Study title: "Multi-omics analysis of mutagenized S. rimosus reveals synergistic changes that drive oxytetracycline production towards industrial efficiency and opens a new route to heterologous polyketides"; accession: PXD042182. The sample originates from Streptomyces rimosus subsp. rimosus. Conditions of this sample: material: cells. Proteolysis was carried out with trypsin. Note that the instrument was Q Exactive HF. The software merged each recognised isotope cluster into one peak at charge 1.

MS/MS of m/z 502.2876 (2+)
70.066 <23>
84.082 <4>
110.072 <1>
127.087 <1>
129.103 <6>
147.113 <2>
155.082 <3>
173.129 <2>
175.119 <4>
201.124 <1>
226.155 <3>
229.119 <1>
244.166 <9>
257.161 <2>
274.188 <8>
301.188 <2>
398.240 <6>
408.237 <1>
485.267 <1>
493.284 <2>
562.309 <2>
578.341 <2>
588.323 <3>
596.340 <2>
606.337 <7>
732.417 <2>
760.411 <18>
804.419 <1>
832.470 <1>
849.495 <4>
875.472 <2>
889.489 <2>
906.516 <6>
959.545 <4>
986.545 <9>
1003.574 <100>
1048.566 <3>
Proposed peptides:
* PGPRPTPGPK	99%
Modifications: none
Formula: C45H74N14O12
Monoisotopic mass: 1002.5611 Da
Precursor error: -0.4 ppm
Intensity explained: 84%
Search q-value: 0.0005
Protein's organism: Streptomyces rimosus
Order not fixed by the main ion series: P3-R4, P5-T6
Labelled peaks:
70.066 <23> imm P
84.082 <4> imm K-NH3
110.072 <1> n/a
127.087 <1> a2
129.103 <6> y1-H2O
147.113 <2> y1
155.082 <3> b2
173.129 <2> n/a
175.119 <4> n/a
201.124 <1> n/a
226.155 <3> y2-H2O
229.119 <1> n/a
244.166 <9> y2
257.161 <2> n/a
274.188 <8> n/a
301.188 <2> y3
398.240 <6> y4
408.237 <1> b4
485.267 <1> n/a
493.284 <2> prec-H2O²⁺
562.309 <2> n/a
578.341 <2> a6
588.323 <3> b6-H2O
596.340 <2> y6
606.337 <7> b6
732.417 <2> a8
760.411 <18> b8
804.419 <1> n/a
832.470 <1> y8-NH3
849.495 <4> y8
875.472 <2> n/a
889.489 <2> y9-NH3
906.516 <6> y9
959.545 <4> n/a
986.545 <9> n/a
1003.574 <100> prec
1048.566 <3> n/a